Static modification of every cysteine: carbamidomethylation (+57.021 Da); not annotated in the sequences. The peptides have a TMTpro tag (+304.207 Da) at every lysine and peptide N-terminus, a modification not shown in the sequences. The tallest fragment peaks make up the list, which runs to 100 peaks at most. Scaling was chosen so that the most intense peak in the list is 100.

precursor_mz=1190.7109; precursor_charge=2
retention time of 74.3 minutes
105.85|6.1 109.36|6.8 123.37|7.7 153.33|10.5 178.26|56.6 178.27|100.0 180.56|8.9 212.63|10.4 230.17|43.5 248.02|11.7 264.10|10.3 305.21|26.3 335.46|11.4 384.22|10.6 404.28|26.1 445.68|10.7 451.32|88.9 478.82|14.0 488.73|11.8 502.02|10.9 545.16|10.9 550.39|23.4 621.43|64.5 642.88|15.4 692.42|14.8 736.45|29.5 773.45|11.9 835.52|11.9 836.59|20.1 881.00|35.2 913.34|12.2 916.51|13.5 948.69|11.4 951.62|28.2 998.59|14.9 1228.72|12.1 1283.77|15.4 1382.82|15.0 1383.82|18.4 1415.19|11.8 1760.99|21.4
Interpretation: VKDFANVYVDAVK
How sure: 99%
Modifications: only the fixed ones; Share of listed intensity explained: 44%; Cleavages seen: 10 of 12; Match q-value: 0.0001; Neutral mass: 2379.407 Da
Fragment ions: 451.32 y1 | 550.39 y2 | 621.43 y3 | 736.45 y4 | 835.52 y5 | 998.59 y6 | 404.28 b1 | 836.59 b2 | 951.62 b3 | 1283.77 b6 | 1382.82 b7 | 773.45 b8++ | 305.21 cleaved tag | 1383.82 b7 isotope

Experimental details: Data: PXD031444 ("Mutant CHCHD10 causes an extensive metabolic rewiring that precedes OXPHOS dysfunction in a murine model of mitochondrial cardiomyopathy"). Derived from Mus musculus. Sample conditions: material: heart. The peptides come from proteins digested with trypsin. The fragmentation method was HCD, and the measurements were made on Orbitrap Fusion Lumos.